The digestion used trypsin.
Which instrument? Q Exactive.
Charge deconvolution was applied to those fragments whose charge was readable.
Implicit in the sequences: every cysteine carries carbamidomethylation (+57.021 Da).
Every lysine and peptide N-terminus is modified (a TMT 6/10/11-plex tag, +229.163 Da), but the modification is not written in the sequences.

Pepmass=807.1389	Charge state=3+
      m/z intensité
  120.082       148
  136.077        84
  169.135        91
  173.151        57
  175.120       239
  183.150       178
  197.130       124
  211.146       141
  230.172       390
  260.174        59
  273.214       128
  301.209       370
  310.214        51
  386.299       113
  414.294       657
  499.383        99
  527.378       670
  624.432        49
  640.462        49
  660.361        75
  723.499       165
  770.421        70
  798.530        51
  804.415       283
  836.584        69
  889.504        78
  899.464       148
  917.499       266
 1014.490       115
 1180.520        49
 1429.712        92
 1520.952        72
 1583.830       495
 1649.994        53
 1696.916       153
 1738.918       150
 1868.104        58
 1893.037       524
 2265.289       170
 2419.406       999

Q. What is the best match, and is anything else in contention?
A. ALIPVLPKDDEFAYTIR 99%

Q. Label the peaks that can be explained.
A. [(120.082, "imm. F"), (136.077, "imm. Y"), (169.135, "internal-PV-CO"), (175.120, "y1"), (183.150, "internal-IP-CO"), (197.130, "internal-PV"), (211.146, "internal-IP"), (230.172, "cleaved tag"), (273.214, "a1"), (301.209, "b1"), (310.214, "internal-IPV"), (386.299, "a2"), (414.294, "b2"), (499.383, "a3"), (527.378, "b3"), (624.432, "b4"), (723.499, "b5"), (770.421, "y6"), (836.584, "b6"), (899.464, "y7"), (1014.490, "y8"), (1520.952, "b10"), (1583.830, "y11"), (1649.994, "b11"), (1696.916, "y12"), (1868.104, "b13"), (1893.037, "y14"), (2419.406, "precursor")]

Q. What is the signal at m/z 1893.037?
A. What appears at m/z 1893.037 is y14, namely the last 14 residues (PVLPKDDEFAYTIR), charge 1+.